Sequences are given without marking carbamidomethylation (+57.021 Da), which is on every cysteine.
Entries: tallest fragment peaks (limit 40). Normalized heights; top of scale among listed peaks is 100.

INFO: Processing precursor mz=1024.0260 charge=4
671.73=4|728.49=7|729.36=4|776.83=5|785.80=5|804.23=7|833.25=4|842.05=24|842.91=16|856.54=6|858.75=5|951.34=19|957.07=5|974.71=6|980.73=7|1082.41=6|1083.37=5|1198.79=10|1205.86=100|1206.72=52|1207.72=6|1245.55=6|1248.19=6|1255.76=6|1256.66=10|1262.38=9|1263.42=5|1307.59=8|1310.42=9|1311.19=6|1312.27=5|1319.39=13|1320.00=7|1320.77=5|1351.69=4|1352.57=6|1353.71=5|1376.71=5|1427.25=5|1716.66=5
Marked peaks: 1205.86 y21^2+, 1320.00 y23^2+, 1082.41 b10, 671.73 b12^2+, 728.49 b13^2+, 842.05 b15^2+, 1262.38 b23^2+, 951.34 b9-H2O, 1083.37 b10 13C
Suggested sequence: HLEGMSDQAIMELNLPTGIPIVYELDQN(+0.98)LKPTKPMR (long shot, 30%); alternatively HLEGMSDQAIMELNLPTGIPIVYELDQNLKPTKPMR picked at isotope +1 (long shot, 20%); alternatively HLEGMSDQAIMELNLPTGIPIVYELDQ(+0.98)NLKPTKPMR (long shot, 15%); alternatively HLEGMSDQAIMELN(+0.98)LPTGIPIVYELDQNLKPTKPMR (long shot, 15%); alternatively something else (long shot, 20%)
Precursor neutral mass: 4092.075 Da

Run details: The protease used was trypsin. Method used for fragmentation: CID. MS2 resolution: low (0.5 m/z tolerance).